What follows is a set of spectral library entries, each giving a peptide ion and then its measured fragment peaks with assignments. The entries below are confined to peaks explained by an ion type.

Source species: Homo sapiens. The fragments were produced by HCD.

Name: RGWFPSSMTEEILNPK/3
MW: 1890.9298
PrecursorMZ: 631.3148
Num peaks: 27
129.102 9 y(1)-H2O
147.113 12 y(1)
203.102 11 TE-CO internal
226.154 11 y(2)-H2O
228.134 13 LN internal
231.097 14 TE internal
244.165 74 y(2)
341.181 17 y(3)-NH3
341.218 11 ILN internal
358.208 57 y(3)
360.139 11 TEE internal
471.292 35 y(4)
516.738 9 b(9)-H2O++
519.282 22 a(4)
547.277 100 b(4)
584.376 32 y(5)
731.362 24 b(6)
790.398 16 a(7)
800.382 29 b(7)-H2O
818.393 61 b(7)
842.460 36 y(7)
921.439 21 a(8)
943.507 37 y(8)
949.432 31 b(8)
1032.464 10 b(9)-H2O
1179.514 9 b(10)
1308.565 19 b(11)
Chance of being right: 99%

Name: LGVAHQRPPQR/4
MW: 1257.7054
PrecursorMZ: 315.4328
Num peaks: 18
110.071 7 imm(H)
129.102 40 GV-CO internal
157.097 12 GV internal
175.119 12 y(1)
181.108 3 AH-CO internal
209.102 9 AH internal
306.837 25 y(7)+++
327.194 2 y(5)++
330.516 25 y(8)+++
382.547 37 y(10)+++
382.711 4 y(6)-NH3++
391.224 32 y(6)++
400.228 2 y(3)
451.241 2 y(7)-NH3++
459.753 39 y(7)++
486.759 4 y(8)-NH3++
495.272 100 y(8)++
764.414 3 y(6)-NH3
Chance of being right: 99%

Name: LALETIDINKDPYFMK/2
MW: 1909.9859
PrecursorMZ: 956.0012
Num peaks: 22
120.081 19 imm(F)
129.103 14 y(1)-H2O
136.076 58 imm(Y)
147.113 19 y(1)
157.134 15 a(2)
185.129 37 b(2)
243.134 15 LE internal
278.154 21 y(2)
298.213 16 b(3)
314.174 12 ALE internal
408.192 17 y(3)-NH3
425.222 19 y(3)
510.293 17 b(5)-H2O
528.304 12 b(5)
685.338 100 y(5)
800.368 12 y(6)
1042.505 24 y(8)
1155.591 14 y(9)
1226.665 38 b(11)
1270.612 33 y(10)
1383.702 13 y(11)
1484.743 13 y(12)
Chance of being right: 99%

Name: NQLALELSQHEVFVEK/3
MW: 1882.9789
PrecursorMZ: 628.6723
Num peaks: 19
129.103 12 y(1)-H2O
147.114 30 y(1)
157.135 22 LA-CO internal
185.130 22 LA internal
226.084 53 b(2)-NH3
243.111 88 b(2)
243.134 11 LE internal
258.147 25 y(2)-H2O
276.158 29 y(2)
356.195 32 b(3)
522.291 12 y(4)
608.327 47 y(10)++
663.843 12 y(11)-H2O++
672.852 35 y(11)++
729.393 58 y(12)++
764.911 100 y(13)++
821.450 41 y(14)++
887.466 31 y(7)
1102.556 41 y(9)
Chance of being right: 99%